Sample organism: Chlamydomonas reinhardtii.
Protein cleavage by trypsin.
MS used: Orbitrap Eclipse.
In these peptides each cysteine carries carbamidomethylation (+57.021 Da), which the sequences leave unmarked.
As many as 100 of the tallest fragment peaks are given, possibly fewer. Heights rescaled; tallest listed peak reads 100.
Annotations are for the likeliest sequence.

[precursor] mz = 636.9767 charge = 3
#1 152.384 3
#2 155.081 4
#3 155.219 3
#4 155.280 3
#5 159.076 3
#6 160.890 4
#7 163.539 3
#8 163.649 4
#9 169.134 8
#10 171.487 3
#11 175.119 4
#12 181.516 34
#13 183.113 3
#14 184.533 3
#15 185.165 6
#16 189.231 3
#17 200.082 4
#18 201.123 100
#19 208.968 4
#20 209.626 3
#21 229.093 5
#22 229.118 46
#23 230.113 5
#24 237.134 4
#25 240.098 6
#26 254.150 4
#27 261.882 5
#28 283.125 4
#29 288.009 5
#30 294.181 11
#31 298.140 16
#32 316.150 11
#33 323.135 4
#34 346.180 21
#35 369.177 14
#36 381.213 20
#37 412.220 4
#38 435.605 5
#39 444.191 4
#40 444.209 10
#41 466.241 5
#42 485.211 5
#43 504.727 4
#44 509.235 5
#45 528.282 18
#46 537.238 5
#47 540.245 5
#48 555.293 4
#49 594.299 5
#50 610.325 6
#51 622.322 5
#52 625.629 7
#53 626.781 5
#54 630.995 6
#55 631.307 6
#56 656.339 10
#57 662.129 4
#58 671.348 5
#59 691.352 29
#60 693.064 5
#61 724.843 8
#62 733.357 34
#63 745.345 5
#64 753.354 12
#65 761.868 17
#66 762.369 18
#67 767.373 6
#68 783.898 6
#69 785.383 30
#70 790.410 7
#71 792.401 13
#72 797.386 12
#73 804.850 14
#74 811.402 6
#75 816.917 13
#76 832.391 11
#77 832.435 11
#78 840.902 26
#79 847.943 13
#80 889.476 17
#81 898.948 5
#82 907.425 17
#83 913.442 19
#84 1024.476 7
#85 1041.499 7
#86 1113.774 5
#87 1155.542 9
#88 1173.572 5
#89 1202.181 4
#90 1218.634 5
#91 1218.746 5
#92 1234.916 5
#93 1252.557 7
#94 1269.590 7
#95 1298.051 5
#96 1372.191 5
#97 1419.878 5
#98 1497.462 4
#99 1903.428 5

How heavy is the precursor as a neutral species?
Taking the proton mass 1.00728 off the m/z and then multiplying by 3 gives 1907.908 Da.

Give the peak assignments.
155.081 → internal GP
159.076 → internal SA
201.123 → a2
229.093 → internal NN
229.118 → b2
254.150 → internal GPV
294.181 → y2
298.140 → b3-H2O
316.150 → b3
369.177 → b4-H2O
381.213 → y3
444.209 → b5
485.211 → internal NNQQ
528.282 → y4
622.322 → b7-H2O
626.781 → y10-NH3++
656.339 → y5
724.843 → y12-NH3++
733.357 → y12++
753.354 → y13-NH3++
761.868 → y13++
762.369 → y13++ isotope
767.373 → y6-H2O
785.383 → y6
797.386 → y14++
832.391 → y15-NH3++
840.902 → y15++
913.442 → y7
1024.476 → y8-NH3
1041.499 → y8
1155.542 → y9
1252.557 → y10-NH3
1269.590 → y10

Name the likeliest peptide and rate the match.
  DLSAGPVNNQQEQFSFK, high, 99%

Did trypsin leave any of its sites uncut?
Count: 0.